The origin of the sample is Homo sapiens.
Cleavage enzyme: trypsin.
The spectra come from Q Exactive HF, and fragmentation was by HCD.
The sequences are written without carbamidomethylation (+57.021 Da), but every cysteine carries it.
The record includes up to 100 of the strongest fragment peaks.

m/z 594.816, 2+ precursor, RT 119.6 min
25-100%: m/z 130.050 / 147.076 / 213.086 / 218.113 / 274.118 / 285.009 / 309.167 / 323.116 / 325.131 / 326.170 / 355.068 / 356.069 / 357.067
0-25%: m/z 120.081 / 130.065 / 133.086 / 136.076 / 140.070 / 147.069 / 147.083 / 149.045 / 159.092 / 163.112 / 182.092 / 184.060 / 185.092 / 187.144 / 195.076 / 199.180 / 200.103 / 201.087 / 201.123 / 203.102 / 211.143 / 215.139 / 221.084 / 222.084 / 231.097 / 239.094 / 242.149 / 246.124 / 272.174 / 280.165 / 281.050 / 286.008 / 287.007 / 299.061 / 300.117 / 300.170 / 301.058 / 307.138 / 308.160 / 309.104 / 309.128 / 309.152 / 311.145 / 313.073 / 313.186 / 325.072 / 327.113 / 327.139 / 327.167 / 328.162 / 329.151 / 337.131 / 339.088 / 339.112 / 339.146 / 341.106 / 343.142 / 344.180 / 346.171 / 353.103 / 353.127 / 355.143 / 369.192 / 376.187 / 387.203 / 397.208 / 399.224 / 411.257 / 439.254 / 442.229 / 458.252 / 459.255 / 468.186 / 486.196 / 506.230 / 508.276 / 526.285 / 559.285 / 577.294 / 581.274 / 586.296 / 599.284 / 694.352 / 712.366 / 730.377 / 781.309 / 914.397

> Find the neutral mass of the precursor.
The expression (m/z − 1.00728) × 2 evaluates to 1187.617 Da.

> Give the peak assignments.
mz,ion
147.076,y1
218.113,y2
346.171,y3
459.255,y4
231.097,b2
344.180,b3
730.377,b6
130.050,y1-NH3
200.103,y2-H2O
201.087,y2-NH3
328.162,y3-H2O
442.229,y4-NH3
213.086,b2-H2O
326.170,b3-H2O
439.254,b4-H2O
526.285,b5-H2O
712.366,b6-H2O
203.102,a2
586.296,precursor-NH3^2
313.186,int(LQA)
369.192,int(ISW-H2O)
387.203,int(ISW)
159.092,immonium W

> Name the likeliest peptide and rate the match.
ETLISWLQAQ
Confidence: very strong
Runners-up: none close

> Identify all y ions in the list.
y1, y2, y3 and y4.

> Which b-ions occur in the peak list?
b2, b3 and b6.

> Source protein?
Exportin-T (XPOT, O43592), residues 81 to 90.

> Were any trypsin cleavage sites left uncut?
None were missed.